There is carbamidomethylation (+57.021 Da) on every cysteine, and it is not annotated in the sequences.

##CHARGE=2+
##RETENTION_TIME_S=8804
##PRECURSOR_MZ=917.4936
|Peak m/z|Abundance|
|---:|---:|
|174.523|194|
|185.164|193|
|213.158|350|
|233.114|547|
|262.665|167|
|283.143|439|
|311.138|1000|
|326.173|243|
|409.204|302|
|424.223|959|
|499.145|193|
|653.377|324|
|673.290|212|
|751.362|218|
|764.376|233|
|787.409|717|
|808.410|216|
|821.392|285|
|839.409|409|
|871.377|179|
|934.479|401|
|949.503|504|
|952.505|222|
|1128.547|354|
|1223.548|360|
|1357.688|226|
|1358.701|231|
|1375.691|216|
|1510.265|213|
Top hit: YFILPDSLPLDTLLVD
Certainty: more likely than not, 75%
Fragment ions:
- y2, 233.11
- a2, 283.14
- b2, 311.14
- int LPD, 326.17
- b3, 424.22
- b8, 949.50
- b12-H2O, 1357.69
- b12-H2O 13C, 1358.70
- b12, 1375.69

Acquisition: Sample from Cricetulus griseus. Conditions of this sample: strain: CHO-K1 (monoclonal antibody producing); material: cells; medium: SFM-II; treatment: temperature shift to 31 °C. Digestion protease: trypsin. The instrument in this experiment was Orbitrap Eclipse; ions were fragmented by HCD.